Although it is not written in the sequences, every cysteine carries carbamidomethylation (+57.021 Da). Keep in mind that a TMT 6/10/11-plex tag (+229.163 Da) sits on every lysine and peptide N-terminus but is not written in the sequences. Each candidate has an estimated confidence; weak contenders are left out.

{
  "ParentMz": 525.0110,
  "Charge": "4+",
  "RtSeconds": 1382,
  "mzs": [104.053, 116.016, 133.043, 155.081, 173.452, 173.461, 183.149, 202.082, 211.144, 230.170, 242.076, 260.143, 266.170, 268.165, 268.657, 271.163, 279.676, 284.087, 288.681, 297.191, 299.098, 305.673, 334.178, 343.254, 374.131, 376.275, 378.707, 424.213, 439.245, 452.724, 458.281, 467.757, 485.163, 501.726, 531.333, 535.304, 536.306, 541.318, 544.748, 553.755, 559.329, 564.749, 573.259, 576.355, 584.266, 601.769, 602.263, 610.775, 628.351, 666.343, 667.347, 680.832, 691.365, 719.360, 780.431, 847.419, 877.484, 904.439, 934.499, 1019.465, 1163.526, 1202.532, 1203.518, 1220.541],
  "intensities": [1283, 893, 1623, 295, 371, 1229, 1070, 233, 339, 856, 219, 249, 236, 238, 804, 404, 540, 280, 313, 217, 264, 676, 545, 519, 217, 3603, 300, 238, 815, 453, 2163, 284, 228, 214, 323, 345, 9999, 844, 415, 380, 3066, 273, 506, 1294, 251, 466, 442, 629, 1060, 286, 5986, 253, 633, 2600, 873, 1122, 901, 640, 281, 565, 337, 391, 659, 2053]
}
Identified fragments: 376.275 y1+; 536.306 y2+; 268.657 y2++; 667.347 y3+; 334.178 y3++; 780.431 y4+; 877.484 y5+; 439.245 y5++; 934.499 y6+; 467.757 y6++; 343.254 b1+; 458.281 b2+; 559.329 b3+; 719.360 b4+; 847.419 b5+; 904.439 b6+; 1019.465 b7+; 1163.526 b9+; 1220.541 b10+; 260.143 y2-NH3++; 680.832 y11-H2O++; 541.318 b3-H2O+; 1202.532 b10-H2O+; 1203.518 b10-NH3+; 531.333 a3+; 691.365 a4+; 155.081 internal GP; 183.149 internal PL-CO; 202.082 internal SGG; 211.144 internal PL; 268.165 internal GPL; 104.053 imm. M; 133.043 imm. C(cam); 230.170 cleaved tag
Best candidate: IDTCQGDSGGPLMCK
Chance of being right: 99%
Other candidates: none in contention
Mods: only the fixed ones; Calculated mass: 2096.0106 Da; Matched intensity: 77%; Bonds covered: 13 of 14; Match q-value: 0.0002; Protein: Acrosin (ACR, P10323); Position in protein: 233-247; Precursor neutral mass: 2096.015 Da

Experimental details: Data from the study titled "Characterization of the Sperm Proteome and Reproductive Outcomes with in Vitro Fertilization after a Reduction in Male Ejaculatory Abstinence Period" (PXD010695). organism=Homo sapiens. Experimental condition: material: sperm from semen; clinical group: normal. Enzyme used for proteolysis: trypsin. Precursors were fragmented using HCD; instrument: Orbitrap Fusion.